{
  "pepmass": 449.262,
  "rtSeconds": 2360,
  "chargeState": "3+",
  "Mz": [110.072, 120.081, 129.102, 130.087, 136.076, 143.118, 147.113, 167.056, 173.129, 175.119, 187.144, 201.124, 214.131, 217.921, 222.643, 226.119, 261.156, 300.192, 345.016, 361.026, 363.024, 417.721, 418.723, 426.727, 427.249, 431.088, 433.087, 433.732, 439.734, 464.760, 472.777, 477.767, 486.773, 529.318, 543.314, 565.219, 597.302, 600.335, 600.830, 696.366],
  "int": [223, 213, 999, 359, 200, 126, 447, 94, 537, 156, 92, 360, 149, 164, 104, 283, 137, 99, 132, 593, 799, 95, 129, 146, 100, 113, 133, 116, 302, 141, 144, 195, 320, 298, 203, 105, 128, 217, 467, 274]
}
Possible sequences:
#1 RGGRW[Dioxidation]LITLNK (prob. 85%)
#2 none of these (prob. 15%)
Modifications: dioxidation on W5; Chemical formula: C59H100N20O16; Backbone bonds with an ion: 5 of 10; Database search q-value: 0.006; From protein: Eukaryotic translation initiation factor 4E (Eif4e, P63073); Location: 109-119; Organism: Mus musculus; Observed mass: 1344.764 Da
Fragment matches:
  147.113 y1
  261.156 y2
  214.131 b2
  427.249 b4
  486.773 b8(2+)
  543.314 b9(2+)
  600.335 b10(2+)
  129.102 y1-18
  130.087 y1-17
  477.767 b8-18(2+)

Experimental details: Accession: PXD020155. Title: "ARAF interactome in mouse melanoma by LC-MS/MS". Sample species: Mus musculus. Digestion enzyme: trypsin. Measured on Q Exactive HF-X (HCD).